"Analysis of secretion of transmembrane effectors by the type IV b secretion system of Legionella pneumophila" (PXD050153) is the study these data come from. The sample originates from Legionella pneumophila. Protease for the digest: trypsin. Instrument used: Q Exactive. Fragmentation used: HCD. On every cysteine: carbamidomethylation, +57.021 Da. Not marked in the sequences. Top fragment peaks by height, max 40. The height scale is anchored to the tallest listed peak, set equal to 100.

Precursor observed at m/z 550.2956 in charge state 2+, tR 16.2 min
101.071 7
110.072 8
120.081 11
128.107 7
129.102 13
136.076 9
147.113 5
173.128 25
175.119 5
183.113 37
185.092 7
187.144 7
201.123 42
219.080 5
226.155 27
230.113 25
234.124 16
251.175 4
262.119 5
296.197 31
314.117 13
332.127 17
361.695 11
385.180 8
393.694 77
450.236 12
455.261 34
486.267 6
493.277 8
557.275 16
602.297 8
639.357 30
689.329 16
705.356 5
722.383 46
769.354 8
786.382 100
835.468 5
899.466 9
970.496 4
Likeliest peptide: VTIPSM(ox)PKPN
Estimated confidence: 99%
Also possible: n/a
Formula: C48H82N12O15S | Calculated mass: 1098.5743 Da | Precursor error: +2.1 ppm | Matched intensity: 79% | Cleavages seen: 6 of 9 | Order taken from the database: V1-T2, P7-K8, P9-N10
Annotated peaks:
ion	m/z
y7	786.38
y7²⁺	393.69
y7-CH4SO	722.38
b2	201.12
b2-H2O	183.11
y4	455.26
b3-H2O	296.20
int. PK	226.16
y2	230.11
a2	173.13
int. PSM(ox)	332.13
int. PSM(ox)PK	557.28
y6	689.33
int. PSM(ox)-H2O	314.12
y8²⁺	450.24
y7-CH4SO²⁺	361.70
y8	899.47
y7-NH3²⁺	385.18
y7-NH3	769.35
y5	602.30
int. PS	185.09
y8-CH4SO	835.47